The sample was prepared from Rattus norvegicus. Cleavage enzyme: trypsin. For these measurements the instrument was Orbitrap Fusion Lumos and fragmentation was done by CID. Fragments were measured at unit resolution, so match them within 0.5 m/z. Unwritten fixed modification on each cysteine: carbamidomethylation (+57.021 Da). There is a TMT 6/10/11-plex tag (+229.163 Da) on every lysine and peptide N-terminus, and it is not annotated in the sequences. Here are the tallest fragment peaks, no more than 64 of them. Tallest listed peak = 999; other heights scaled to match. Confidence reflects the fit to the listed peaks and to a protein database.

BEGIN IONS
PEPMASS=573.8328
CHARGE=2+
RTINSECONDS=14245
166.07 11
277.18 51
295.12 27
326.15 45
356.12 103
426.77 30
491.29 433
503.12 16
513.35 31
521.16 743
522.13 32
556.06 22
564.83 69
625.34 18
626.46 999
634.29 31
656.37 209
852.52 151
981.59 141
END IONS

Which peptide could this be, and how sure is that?
LGLIPEEF
How sure: almost certain, 99%

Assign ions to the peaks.
y1 +F (166.07), y2 +E (295.12), y4 +PE (521.16), y5 +I (634.29), b3 +LGL (513.35), b4 +I (626.46), b6 +PE (852.52), b7 +E (981.59), y2-H2O (277.18), y4-H2O (503.12), prec-H2O²⁺ (564.83), y4 iso1 (522.13)